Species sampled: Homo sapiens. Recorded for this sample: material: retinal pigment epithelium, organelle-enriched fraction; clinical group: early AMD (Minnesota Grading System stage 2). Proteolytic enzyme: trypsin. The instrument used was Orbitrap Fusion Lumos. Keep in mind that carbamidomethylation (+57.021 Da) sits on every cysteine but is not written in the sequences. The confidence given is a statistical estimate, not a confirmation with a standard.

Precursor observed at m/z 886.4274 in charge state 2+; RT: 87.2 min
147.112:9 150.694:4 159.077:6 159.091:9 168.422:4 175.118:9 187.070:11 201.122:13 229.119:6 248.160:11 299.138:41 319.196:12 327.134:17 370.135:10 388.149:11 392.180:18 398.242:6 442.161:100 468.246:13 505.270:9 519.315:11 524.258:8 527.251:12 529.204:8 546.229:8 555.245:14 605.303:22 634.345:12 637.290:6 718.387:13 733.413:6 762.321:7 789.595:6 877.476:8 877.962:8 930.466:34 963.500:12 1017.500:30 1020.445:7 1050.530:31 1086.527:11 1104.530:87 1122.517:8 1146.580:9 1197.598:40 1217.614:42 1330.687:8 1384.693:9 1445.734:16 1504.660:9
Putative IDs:
#1 YYDLISSPDIHGTYK (prob. 99%)
Precursor mass error: -3.5 ppm
Share of listed intensity explained: 62%
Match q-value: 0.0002
Protein match: Pigment epithelium-derived factor (SERPINF1, P36955)
Protein's organism: Homo sapiens
Precursor neutral mass: 1770.840 Da
Termini: one end was not made by the enzyme
Peaks accounted for:
442.161: b3
1104.530: y10
1217.614: y11
299.138: a2
930.466: y8
1017.500: y9
605.303: y5
392.180: int(YDL)
327.134: b2
1445.734: y13
555.245: b4
201.122: int(IS)
718.387: y6
468.246: y4
527.251: a4
1086.527: y10-H2O
147.112: y1
1330.687: y12
159.077: int(GT)
229.119: int(DL)